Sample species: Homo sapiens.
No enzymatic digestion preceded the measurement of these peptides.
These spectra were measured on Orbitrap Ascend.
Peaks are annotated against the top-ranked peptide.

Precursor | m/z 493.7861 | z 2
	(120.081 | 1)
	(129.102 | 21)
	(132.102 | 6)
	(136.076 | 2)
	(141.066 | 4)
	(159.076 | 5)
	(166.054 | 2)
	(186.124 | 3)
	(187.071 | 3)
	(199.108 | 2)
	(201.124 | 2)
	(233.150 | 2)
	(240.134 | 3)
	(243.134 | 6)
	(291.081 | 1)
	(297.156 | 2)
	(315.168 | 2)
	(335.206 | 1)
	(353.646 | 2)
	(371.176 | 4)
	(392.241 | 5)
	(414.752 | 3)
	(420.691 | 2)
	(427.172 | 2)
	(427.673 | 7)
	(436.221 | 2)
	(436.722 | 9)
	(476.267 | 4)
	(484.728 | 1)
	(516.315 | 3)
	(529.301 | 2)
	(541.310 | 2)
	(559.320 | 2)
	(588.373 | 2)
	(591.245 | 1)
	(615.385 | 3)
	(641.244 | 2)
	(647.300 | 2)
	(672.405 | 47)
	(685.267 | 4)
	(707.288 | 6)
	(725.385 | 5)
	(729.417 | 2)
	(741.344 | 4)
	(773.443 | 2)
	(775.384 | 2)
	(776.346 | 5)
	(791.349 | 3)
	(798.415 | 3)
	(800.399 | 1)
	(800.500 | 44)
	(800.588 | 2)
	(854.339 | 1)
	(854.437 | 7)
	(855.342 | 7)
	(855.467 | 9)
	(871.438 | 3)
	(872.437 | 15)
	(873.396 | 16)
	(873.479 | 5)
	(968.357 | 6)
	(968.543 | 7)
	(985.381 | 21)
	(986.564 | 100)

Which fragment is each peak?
{"132.10": "y1", "159.08": "a2", "187.07": "b2", "243.13": "y2-H2O", "297.16": "b3-H2O", "315.17": "b3", "392.24": "y7-NH3^2", "516.32": "y4", "615.39": "y5", "672.41": "y6", "800.50": "y7", "855.47": "b8", "986.56": "precursor"}

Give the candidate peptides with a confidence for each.
GEKGVRVEL - confident

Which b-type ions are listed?
b2, b3 and b8.

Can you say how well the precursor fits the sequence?
The m/z calculates to 493.7851, so the error is +2.0 ppm.

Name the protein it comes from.
Egl nine homolog 1 (EGLN1, Q9GZT9), residues 406 to 414.

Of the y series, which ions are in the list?
y1, y4, y5, y6 and y7.